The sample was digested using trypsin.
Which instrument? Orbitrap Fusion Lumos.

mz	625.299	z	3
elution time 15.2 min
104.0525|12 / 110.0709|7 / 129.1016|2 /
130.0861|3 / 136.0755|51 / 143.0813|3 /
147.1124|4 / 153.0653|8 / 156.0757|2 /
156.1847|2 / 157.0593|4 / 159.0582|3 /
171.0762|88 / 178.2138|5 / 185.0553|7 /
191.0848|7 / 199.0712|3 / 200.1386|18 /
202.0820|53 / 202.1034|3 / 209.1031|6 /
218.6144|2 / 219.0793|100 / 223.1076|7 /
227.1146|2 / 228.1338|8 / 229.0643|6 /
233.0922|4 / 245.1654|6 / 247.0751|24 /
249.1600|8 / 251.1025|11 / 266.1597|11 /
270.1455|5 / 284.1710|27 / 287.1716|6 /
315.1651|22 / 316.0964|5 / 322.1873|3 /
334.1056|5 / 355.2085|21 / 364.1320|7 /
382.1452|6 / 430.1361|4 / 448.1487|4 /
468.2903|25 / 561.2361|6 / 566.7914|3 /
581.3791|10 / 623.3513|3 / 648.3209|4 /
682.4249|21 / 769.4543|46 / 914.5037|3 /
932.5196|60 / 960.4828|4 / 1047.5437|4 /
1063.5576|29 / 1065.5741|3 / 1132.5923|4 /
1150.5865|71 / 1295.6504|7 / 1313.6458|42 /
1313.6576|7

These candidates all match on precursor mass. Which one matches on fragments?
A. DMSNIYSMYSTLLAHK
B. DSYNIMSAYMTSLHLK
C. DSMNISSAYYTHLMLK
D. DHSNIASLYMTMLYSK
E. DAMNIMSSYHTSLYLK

A, which is DMSNIYSMYSTLLAHK.

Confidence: confident
Matched peaks: y1+ 147.1124, y2+ 284.1710, y3+ 355.2085, y4+ 468.2903, y5+ 581.3791, y6+ 682.4249, y7+ 769.4543, y8+ 932.5196, y9+ 1063.5576, y10+ 1150.5865, y11+ 1313.6576, b2+ 247.0751, b3+ 334.1056, b4+ 448.1487, b5+ 561.2361, y1-H2O+ 129.1016, y1-NH3+ 130.0861, y2-H2O+ 266.1597, y8-H2O+ 914.5037, y10-H2O+ 1132.5923, y10-H2O++ 566.7914, y11-H2O+ 1295.6504, y11-H2O++ 648.3209, b2-H2O+ 229.0643, b3-H2O+ 316.0964, b4-H2O+ 430.1361, a2+ 219.0793, NI-CO internal 200.1386, SN internal 202.0820, AH internal 209.1031, YS-CO internal 223.1076, NI internal 228.1338, YS-H2O internal 233.0922, YS internal 251.1025, SNI internal 315.1651, LAH internal 322.1873, YSM-H2O internal 364.1320, YSM internal 382.1452, imm. M 104.0525, imm. H 110.0709, imm. Y 136.0755